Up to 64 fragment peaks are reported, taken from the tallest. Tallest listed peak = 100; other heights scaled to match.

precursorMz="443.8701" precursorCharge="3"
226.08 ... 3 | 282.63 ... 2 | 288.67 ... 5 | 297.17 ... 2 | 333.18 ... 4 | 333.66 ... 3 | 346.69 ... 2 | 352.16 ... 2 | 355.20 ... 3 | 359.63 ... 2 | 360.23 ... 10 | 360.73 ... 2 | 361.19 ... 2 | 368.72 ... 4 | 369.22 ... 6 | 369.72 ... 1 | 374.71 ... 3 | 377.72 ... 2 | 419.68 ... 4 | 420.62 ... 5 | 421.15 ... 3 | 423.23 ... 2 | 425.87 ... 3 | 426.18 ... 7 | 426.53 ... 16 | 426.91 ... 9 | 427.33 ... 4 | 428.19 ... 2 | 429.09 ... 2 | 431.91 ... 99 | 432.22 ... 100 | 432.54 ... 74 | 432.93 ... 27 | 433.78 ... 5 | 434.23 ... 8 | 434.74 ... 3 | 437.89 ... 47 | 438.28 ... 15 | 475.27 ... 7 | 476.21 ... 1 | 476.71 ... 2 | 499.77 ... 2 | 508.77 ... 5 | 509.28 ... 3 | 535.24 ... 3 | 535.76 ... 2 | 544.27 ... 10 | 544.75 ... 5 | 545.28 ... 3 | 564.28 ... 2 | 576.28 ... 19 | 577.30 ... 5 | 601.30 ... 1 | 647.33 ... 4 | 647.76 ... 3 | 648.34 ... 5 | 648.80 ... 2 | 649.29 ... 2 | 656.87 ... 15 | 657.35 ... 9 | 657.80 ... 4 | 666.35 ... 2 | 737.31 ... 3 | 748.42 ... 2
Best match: QNAMHTATDNAR [0.99]
Formula: C51H84N20O20S; Monoisotopic mass: 1328.5891 Da; Precursor error: -0.5 ppm; Bond coverage: 7 of 11; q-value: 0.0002; Organism: Bifidobacterium longum; Order not fixed by the main ion series: Q1-N2, M4-H5, N10-R12
Peaks accounted for:
437.89	precursor-H2O^3
576.28	y5
360.23	y3
544.27	y10^2
434.23	y8-H2O^2
475.27	y4
577.30	y5+i
508.77	y9^2
647.33	y6
374.71	y7^2
297.17	b3-NH3
748.42	y7
377.72	b7^2
476.21	y4+i

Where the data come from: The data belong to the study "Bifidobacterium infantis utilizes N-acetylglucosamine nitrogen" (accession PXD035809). The study's record names Bifidobacterium longum subsp. infantis and Bifidobacterium longum subsp. infantis ATCC 15697 = JCM 1222 = DSM 20088. Sample conditions: strain: ATCC 15697 (UMA 272); material: cells; medium: modified MRS with L-cysteine 0.03% only; time: mid-exponential phase. Cleavage enzyme: trypsin. Run on Orbitrap Fusion. Fragment m/z values are accurate only to about 0.5.